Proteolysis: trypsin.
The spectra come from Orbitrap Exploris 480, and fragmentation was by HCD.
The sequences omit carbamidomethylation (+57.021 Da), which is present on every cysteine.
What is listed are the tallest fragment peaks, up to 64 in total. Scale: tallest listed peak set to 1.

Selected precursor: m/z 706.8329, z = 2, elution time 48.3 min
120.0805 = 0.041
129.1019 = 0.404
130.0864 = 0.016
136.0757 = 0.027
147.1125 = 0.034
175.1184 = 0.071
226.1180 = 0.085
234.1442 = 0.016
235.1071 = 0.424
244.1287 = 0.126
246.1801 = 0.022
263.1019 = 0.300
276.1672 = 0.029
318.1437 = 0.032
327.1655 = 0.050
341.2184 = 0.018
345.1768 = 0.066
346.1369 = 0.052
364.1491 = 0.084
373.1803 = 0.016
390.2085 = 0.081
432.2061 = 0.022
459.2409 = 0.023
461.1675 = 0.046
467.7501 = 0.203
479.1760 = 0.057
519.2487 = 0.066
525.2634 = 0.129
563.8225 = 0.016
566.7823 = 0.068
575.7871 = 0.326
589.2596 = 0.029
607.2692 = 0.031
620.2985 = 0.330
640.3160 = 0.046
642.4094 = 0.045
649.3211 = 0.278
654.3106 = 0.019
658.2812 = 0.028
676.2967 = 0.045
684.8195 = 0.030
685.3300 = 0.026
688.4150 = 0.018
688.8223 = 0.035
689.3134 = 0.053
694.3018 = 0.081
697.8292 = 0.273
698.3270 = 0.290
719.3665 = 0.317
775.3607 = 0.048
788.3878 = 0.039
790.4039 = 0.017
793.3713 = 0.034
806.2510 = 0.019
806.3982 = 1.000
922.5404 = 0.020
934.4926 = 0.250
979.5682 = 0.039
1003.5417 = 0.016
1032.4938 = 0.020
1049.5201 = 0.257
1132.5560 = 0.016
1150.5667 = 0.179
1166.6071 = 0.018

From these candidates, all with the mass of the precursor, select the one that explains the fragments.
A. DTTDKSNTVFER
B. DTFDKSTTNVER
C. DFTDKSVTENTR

Option C. Count the b and y ions that match: 2 for A, 12 for B and 20 for C.

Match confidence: 99%
Annotation: 120.0805 (imm(F)), 175.1184 (y1), 235.1071 (a2), 244.1287 (internal DK), 263.1019 (b2), 276.1672 (y2), 327.1655 (internal TDK-H2O), 345.1768 (internal TDK), 346.1369 (b3-H2O), 364.1491 (b3), 373.1803 (y3-NH3), 390.2085 (y3), 432.2061 (internal TDKS), 459.2409 (y8-NH3++), 461.1675 (b4-H2O), 467.7501 (y8++), 479.1760 (b4), 519.2487 (y4), 525.2634 (y9++), 566.7823 (y10-H2O++), 575.7871 (y10++), 589.2596 (b5-H2O), 607.2692 (b5), 620.2985 (y5), 640.3160 (y11-H2O++), 649.3211 (y11++), 676.2967 (b6-H2O), 694.3018 (b6), 697.8292 (precursor-H2O++), 698.3270 (precursor-NH3++), 719.3665 (y6), 775.3607 (b7-H2O), 788.3878 (y7-H2O), 793.3713 (b7), 806.3982 (y7), 934.4926 (y8), 1032.4938 (y9-NH3), 1049.5201 (y9), 1132.5560 (y10-H2O), 1150.5667 (y10)